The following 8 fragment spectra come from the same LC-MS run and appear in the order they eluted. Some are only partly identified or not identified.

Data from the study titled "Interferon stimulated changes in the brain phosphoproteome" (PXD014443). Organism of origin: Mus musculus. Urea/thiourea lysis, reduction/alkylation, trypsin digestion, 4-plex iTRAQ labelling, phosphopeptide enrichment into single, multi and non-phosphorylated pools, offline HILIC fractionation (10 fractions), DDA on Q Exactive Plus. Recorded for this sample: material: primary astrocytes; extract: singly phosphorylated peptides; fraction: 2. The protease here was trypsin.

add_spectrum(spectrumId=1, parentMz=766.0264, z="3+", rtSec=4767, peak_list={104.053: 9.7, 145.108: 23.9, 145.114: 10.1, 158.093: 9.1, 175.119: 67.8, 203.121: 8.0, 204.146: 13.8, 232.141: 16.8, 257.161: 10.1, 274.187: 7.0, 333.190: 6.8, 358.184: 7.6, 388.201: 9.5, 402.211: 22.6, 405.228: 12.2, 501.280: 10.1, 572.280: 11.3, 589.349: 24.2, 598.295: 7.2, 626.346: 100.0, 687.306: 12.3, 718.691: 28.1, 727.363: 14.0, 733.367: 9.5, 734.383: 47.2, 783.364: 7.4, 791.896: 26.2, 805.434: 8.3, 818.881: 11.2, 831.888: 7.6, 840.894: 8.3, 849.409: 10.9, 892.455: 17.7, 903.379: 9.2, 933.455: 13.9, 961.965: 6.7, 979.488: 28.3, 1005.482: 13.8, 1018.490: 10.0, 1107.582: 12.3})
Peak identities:
| m/z | ion |
|---|---|
| 175.119 | y1+ +R |
| 274.187 | y2+ +V |
| 405.228 | y3+ +M |
| 589.349 | y5+ +AI |
| 892.455 | y8+ +SSE |
| 979.488 | y9+ +S |
| 626.346 | y10++ +K[iTRAQ4plex] |
| 734.383 | y12++ +TD |
| 791.896 | y13++ +D |
| 849.409 | y14++ +D |
| 232.141 | b1+ +[iTRAQ4plex]-S |
| 333.190 | b2+ +T |
| 158.093 | y1-NH3+ |
| 257.161 | y2-NH3+ |
| 388.201 | y3-NH3+ |
| 933.455 | y16-H3PO4++ |
| 402.211 | b3-H3PO4+ |
| 501.280 | b4-H3PO4+ |
| 840.894 | b14-H3PO4++ |
| 204.146 | a1+ |
| 733.367 | precursor-H3PO4+++ |
| 104.053 | immonium M |
| 145.108 | whole tag |
Match: [iTRAQ4plex]-STS[Phospho]VDDTDK[iTRAQ4plex]SSSEAIMVR [high]

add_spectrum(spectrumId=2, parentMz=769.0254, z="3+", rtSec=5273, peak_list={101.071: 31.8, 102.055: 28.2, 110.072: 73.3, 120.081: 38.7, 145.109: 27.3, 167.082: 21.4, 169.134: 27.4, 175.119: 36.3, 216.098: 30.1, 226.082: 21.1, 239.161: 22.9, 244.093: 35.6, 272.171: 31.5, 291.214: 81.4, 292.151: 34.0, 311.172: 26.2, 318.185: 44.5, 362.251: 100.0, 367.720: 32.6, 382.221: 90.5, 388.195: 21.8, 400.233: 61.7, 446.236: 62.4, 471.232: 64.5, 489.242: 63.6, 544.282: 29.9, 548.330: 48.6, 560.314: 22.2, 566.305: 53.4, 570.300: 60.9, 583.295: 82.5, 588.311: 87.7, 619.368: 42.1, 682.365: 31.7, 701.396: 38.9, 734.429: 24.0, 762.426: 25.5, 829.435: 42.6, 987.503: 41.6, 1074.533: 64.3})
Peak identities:
| m/z | ion |
|---|---|
| 175.119 | y1+ +R |
| 272.171 | y2+ +P |
| 446.236 | y4+ +SS |
| 583.295 | y5+ +H |
| 292.151 | y5++ |
| 682.365 | y6+ +V |
| 829.435 | y7+ +F |
| 987.503 | y9+ +SA |
| 1074.533 | y10+ +S |
| 400.233 | b3+ +[iTRAQ4plex]-GPT |
| 382.221 | b3-H2O+ |
| 566.305 | b5-H3PO4+ |
| 762.426 | b7-H3PO4+ |
| 216.098 | internal QS |
| 226.082 | internal NE-H2O |
| 244.093 | internal NE |
| 311.172 | internal PVN |
| 471.232 | internal FVHS |
| 101.071 | immonium Q |
| 102.055 | immonium E |
| 110.072 | immonium H |
| 120.081 | immonium F |
| 145.109 | whole tag |
Match: [iTRAQ4plex]-GPTPS[Phospho]PVNEQSSAFVHSSPR [fairly high]

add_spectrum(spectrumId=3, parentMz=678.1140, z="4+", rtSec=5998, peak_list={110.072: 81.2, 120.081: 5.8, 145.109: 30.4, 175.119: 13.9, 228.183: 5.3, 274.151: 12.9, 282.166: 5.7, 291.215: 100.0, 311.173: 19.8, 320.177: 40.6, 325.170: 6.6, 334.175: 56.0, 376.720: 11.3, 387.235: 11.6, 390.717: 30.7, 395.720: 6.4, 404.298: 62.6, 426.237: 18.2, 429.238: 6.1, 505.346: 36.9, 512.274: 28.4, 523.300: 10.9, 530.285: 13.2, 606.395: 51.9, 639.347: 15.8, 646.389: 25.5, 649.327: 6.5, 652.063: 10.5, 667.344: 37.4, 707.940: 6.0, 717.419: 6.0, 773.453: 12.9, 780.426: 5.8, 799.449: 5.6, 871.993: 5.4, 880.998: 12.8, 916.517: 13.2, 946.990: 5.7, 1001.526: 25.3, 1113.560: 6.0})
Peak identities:
| m/z | ion |
|---|---|
| 291.215 | y1+ +K[iTRAQ4plex] |
| 404.298 | y2+ +L |
| 505.346 | y3+ +T |
| 606.395 | y4+ +T |
| 282.166 | b1+ +[iTRAQ4plex]-H |
| 429.238 | b2+ +F |
| 530.285 | b3+ +T |
| 667.344 | b4+ +H |
| 334.175 | b4++ |
| 780.426 | b5+ +L |
| 390.717 | b5++ |
| 426.237 | b6++ +A |
| 773.453 | y11-H3PO4++ |
| 880.998 | y13-H3PO4++ |
| 916.517 | y14-H3PO4++ |
| 512.274 | b3-H2O+ |
| 649.327 | b4-H2O+ |
| 325.170 | b4-H2O++ |
| 946.990 | b14-H3PO4++ |
| 639.347 | a4+ |
| 110.072 | immonium H |
| 120.081 | immonium F |
| 145.109 | whole tag |
Match: [iTRAQ4plex]-HFTHLASQLS[Phospho]K[iTRAQ4plex]EENITTLK[iTRAQ4plex] [medium] / [iTRAQ4plex]-HFTHLAS[Phospho]QLSK[iTRAQ4plex]EENITTLK[iTRAQ4plex] [very low]

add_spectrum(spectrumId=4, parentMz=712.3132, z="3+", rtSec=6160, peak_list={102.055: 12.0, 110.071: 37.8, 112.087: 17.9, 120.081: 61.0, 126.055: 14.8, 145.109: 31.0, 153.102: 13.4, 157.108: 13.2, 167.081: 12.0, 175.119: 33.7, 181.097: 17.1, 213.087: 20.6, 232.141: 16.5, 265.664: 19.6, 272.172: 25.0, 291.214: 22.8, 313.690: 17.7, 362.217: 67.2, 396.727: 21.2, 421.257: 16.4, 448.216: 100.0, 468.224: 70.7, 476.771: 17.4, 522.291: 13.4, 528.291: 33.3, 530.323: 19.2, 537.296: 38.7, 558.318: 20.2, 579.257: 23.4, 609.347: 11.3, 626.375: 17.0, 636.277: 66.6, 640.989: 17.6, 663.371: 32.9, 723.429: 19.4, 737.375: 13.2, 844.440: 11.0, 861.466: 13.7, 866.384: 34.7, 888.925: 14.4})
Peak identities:
| m/z | ion |
|---|---|
| 175.119 | y1+ +R |
| 272.172 | y2+ +P |
| 626.375 | y5+ +PTR |
| 313.690 | y5++ |
| 723.429 | y6+ +P |
| 362.217 | y6++ |
| 232.141 | b1+ +[iTRAQ4plex]-S |
| 448.216 | b3+ +TD |
| 579.257 | b4+ +M |
| 636.277 | b5+ +G |
| 157.108 | y1-H2O+ |
| 609.347 | y5-NH3+ |
| 396.727 | y7-H3PO4++ |
| 537.296 | y10-H3PO4++ |
| 866.384 | b7-H3PO4+ |
| 112.087 | immonium R-NH3 |
| 120.081 | immonium F |
| 145.109 | whole tag |
Match: [iTRAQ4plex]-STDMGFT[Phospho]PPSS[Phospho]PPTRPR [fairly high]

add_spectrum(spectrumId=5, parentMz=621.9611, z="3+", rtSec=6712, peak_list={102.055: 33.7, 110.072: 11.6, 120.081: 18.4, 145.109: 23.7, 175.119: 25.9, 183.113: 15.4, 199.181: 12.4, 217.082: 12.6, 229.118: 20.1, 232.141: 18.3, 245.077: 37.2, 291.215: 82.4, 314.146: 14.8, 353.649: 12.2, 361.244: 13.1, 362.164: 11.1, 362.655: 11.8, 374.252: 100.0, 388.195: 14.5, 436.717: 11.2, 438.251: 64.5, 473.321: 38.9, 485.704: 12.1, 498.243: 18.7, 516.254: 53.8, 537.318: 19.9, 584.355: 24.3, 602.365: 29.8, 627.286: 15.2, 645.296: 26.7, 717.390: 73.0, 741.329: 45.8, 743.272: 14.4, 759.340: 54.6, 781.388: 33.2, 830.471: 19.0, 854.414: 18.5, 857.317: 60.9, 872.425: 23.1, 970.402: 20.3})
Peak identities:
| m/z | ion |
|---|---|
| 291.215 | y1+ +K[iTRAQ4plex] |
| 438.251 | y2+ +M[Oxidation] |
| 537.318 | y3+ +V |
| 781.388 | y5+ +DE |
| 232.141 | b1+ +[iTRAQ4plex]-S |
| 743.272 | b5+ |
| 857.317 | b6+ +N |
| 970.402 | b7+ +L |
| 374.252 | y2-CH4SO+ |
| 473.321 | y3-CH4SO+ |
| 602.365 | y4-CH4SO+ |
| 717.390 | y5-CH4SO+ |
| 830.471 | y6-CH4SO+ |
| 388.195 | b3-H3PO4+ |
| 516.254 | b4-H3PO4+ |
| 645.296 | b5-H3PO4+ |
| 759.340 | b6-H3PO4+ |
| 872.425 | b7-H3PO4+ |
| 217.082 | internal DE-CO |
| 229.118 | internal LD |
| 245.077 | internal DE |
| 102.055 | immonium E |
| 145.109 | whole tag |
Match: [iTRAQ4plex]-SSS[Phospho]QENLLDEVM[Oxidation]K[iTRAQ4plex] [medium] / [iTRAQ4plex]-SS[Phospho]SQENLLDEVM[Oxidation]K[iTRAQ4plex] [very low]

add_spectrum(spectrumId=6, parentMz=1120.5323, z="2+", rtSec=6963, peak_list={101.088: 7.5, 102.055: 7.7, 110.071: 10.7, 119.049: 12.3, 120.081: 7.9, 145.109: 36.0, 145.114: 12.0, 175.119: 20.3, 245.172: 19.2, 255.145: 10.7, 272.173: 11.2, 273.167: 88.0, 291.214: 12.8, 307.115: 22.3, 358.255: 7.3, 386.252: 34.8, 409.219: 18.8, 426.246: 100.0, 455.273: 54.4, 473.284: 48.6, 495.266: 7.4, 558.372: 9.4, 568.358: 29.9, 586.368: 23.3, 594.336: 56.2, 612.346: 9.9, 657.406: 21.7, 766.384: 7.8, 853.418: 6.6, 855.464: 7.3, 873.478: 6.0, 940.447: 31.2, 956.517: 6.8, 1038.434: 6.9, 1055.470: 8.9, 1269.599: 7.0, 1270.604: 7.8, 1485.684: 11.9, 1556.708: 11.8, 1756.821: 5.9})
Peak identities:
| m/z | ion |
|---|---|
| 175.119 | y1+ +R |
| 272.173 | y2+ +P |
| 426.246 | y4+ +PG |
| 1038.434 | y10+ |
| 273.167 | b1+ +[iTRAQ4plex]-Q |
| 386.252 | b2+ +I |
| 473.284 | b3+ +S |
| 586.368 | b4+ +L |
| 657.406 | b5+ +A |
| 873.478 | b7+ +SE |
| 255.145 | y2-NH3+ |
| 409.219 | y4-NH3+ |
| 495.266 | y5-H3PO4+ |
| 594.336 | y6-H3PO4+ |
| 766.384 | y8-H3PO4+ |
| 853.418 | y9-H3PO4+ |
| 940.447 | y10-H3PO4+ |
| 1055.470 | y11-H3PO4+ |
| 1269.599 | y13-H3PO4+ |
| 1485.684 | y15-H3PO4+ |
| 1556.708 | y16-H3PO4+ |
| 1756.821 | y18-H3PO4+ |
| 455.273 | b3-H2O+ |
| 568.358 | b4-H2O+ |
| 855.464 | b7-H2O+ |
| 956.517 | b8-H2O+ |
| 245.172 | a1+ |
| 358.255 | a2+ |
| 558.372 | a4+ |
| 102.055 | immonium E |
| 145.109 | whole tag |
| 1270.604 | y13-H3PO4+ isotope |
Match: [iTRAQ4plex]-QISLASETLDSSGDVS[Phospho]PGPR [high]

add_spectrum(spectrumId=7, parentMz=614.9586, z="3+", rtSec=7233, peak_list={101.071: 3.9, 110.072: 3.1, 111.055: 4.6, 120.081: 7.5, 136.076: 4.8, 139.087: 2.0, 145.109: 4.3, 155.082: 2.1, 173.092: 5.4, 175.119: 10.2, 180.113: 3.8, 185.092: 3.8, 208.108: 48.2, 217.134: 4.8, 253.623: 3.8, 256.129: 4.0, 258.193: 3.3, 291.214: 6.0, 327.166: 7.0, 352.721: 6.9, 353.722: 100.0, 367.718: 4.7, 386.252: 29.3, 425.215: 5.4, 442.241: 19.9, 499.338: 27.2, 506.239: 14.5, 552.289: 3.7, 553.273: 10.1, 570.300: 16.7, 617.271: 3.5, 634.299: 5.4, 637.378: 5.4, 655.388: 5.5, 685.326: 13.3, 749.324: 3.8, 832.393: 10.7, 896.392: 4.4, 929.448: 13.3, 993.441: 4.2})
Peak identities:
| m/z | ion |
|---|---|
| 175.119 | y1+ +R |
| 506.239 | y4+ +PM[Oxidation]S |
| 253.623 | y4++ |
| 634.299 | y5+ +Q |
| 749.324 | y6+ +D |
| 896.392 | y7+ +F |
| 993.441 | y8+ +P |
| 258.193 | b1+ +[iTRAQ4plex]-L |
| 386.252 | b2+ +Q |
| 499.338 | b3+ +I |
| 442.241 | y4-CH4SO+ |
| 570.300 | y5-CH4SO+ |
| 617.271 | y5-NH3+ |
| 685.326 | y6-CH4SO+ |
| 832.393 | y7-CH4SO+ |
| 929.448 | y8-CH4SO+ |
| 655.388 | b5-H3PO4+ |
| 101.071 | immonium Q |
| 120.081 | immonium F |
| 145.109 | whole tag |
Match: [iTRAQ4plex]-LQISS[Phospho]PPFDQPM[Oxidation]SR [medium] / [iTRAQ4plex]-LQIS[Phospho]SPPFDQPM[Oxidation]SR [very low]

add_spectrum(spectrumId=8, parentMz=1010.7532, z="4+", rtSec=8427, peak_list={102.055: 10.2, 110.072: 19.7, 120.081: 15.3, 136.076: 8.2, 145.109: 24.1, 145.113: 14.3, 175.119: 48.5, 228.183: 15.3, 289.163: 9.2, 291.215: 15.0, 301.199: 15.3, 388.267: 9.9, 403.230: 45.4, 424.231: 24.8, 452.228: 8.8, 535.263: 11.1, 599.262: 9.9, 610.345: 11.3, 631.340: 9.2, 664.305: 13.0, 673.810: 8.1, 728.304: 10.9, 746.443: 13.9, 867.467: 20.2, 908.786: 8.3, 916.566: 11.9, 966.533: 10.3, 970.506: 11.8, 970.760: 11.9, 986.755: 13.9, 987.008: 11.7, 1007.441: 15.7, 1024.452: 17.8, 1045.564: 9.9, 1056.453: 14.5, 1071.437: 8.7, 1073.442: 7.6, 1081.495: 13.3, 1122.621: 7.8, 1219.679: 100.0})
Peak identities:
| m/z | ion |
|---|---|
| 175.119 | y1+ +R |
| 403.230 | y3+ +ID |
| 631.340 | y5+ +ID |
| 867.467 | y7+ +HV |
| 966.533 | y8+ +V |
| 1122.621 | y10+ +GV |
| 1219.679 | y11+ +P |
| 610.345 | y11++ |
| 746.443 | y12++ +K[iTRAQ4plex] |
| 289.163 | b2+ +[iTRAQ4plex]-GS |
| 452.228 | b3+ +Y |
| 599.262 | b4+ +M[Oxidation] |
| 728.304 | b5+ +E |
| 1071.437 | b8+ +VED |
| 535.263 | b4-CH4SO+ |
| 664.305 | b5-CH4SO+ |
| 1007.441 | b8-CH4SO+ |
| 1056.453 | b17-H3PO4++ |
| 424.231 | a3+ |
| 102.055 | immonium E |
| 110.072 | immonium H |
| 136.076 | immonium Y |
| 145.109 | whole tag |
Match: [iTRAQ4plex]-GSYM[Oxidation]EVEDNRS[Phospho]QVETEDLILK[iTRAQ4plex]PGVVHVIDIDR [low] / [iTRAQ4plex]-GSYM[Oxidation]EVEDNRSQVET[Phospho]EDLILK[iTRAQ4plex]PGVVHVIDIDR [very low]